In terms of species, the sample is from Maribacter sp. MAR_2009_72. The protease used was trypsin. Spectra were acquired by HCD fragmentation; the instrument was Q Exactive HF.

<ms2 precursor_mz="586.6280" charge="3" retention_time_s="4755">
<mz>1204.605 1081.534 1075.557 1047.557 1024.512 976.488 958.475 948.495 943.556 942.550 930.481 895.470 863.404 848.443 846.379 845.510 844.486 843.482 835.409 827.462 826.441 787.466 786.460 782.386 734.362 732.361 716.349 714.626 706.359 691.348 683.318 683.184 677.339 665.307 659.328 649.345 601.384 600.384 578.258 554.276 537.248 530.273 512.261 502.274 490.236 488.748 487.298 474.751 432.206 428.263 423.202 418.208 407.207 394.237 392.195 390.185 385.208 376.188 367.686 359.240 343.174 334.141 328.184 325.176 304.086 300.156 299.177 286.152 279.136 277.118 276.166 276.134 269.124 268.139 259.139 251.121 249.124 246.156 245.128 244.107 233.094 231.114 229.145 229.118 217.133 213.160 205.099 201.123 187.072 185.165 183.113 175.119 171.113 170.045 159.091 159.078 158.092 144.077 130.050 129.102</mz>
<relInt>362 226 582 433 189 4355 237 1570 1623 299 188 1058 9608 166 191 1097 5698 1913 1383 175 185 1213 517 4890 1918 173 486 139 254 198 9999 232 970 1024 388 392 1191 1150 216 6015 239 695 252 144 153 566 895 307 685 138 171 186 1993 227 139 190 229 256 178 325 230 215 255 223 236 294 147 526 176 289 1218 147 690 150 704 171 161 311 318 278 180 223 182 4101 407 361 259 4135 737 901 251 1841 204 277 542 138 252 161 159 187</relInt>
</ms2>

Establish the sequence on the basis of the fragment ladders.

The precursor ion (m/z 586.6280, charge 3+) has a neutral mass of 1756.862 Da.

y fragments, read from the C-terminus, starting with one water and one proton (19.018):
y1 175.119: +156.101 = R
y2 276.166: +101.047 = T
y3 407.207: +131.041 = M
y4 554.276: +147.069 = F
y5 683.318: +129.042 = E
y6 782.386: +99.068 = V
y7 895.470: +113.084 = L/I
y8 1024.512: +129.042 = E
y9 1081.534: +57.022 = G
From the end of the y ladder to the whole peptide (MH+): 676.34 = an unresolved gap

b ladder (N-terminus first), start = proton (1.007):
b2 286.152: +285.145 = a gap that could be E + R, or V + W
b4 530.273: +244.121 = a gap that could be F + P, or L/I + M
b5 677.339: +147.066 = F
b6 734.362: +57.023 = G
b7 863.404: +129.042 = E
b8 976.488: +113.084 = L/I
b9 1075.557: +99.069 = V
b10 1204.605: +129.048 = E

Together the steps give [285.145 Da][244.121 Da]FGELVEFMTR, with each open stretch written as its mass. L is written for L/I.

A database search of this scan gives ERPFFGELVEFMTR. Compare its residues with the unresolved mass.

ER accounts for the 285.145 gap (calc. 285.144).
PF accounts for the 244.121 gap (calc. 244.121).
Peptide mass: 1756.861 Da (calculated).

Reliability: high
Peak assignments:
* 175.119 = y1
* 276.166 = y2
* 407.207 = y3
* 554.276 = y4
* 683.318 = y5
* 782.386 = y6
* 895.470 = y7
* 1024.512 = y8
* 1081.534 = y9
* 286.152 = b2
* 530.273 = b4
* 677.339 = b5
* 734.362 = b6
* 367.686 = b6^2+
* 863.404 = b7
* 432.206 = b7^2+
* 976.488 = b8
* 488.748 = b8^2+
* 1075.557 = b9
* 1204.605 = b10
* 158.092 = y1-NH3
* 259.139 = y2-NH3
* 537.248 = y4-NH3
* 665.307 = y5-H2O
* 268.139 = b2-H2O
* 269.124 = b2-NH3
* 512.261 = b4-H2O
* 659.328 = b5-H2O
* 716.349 = b6-H2O
* 846.379 = b7-NH3
* 423.202 = b7-H2O^2+
* 958.475 = b8-H2O
* 502.274 = a4
* 649.345 = a5
* 835.409 = a7
* 948.495 = a8
* 1047.557 = a9
* 159.078 = GE-CO internal
* 185.165 = LV-CO internal
* 187.072 = GE internal
* 201.123 = VE-CO internal
* 205.099 = FG internal
* 213.160 = LV internal
* 217.133 = PF-CO internal
* 229.118 = VE internal
* 233.094 = MT internal
* 245.128 = PF internal
* 249.124 = EF-CO internal
* 277.118 = EF internal
* 300.156 = GEL internal
* 334.141 = FGE internal
* 376.188 = VEF internal
* 392.195 = PFF internal
* 578.258 = PFFGE internal
* 691.348 = PFFGEL internal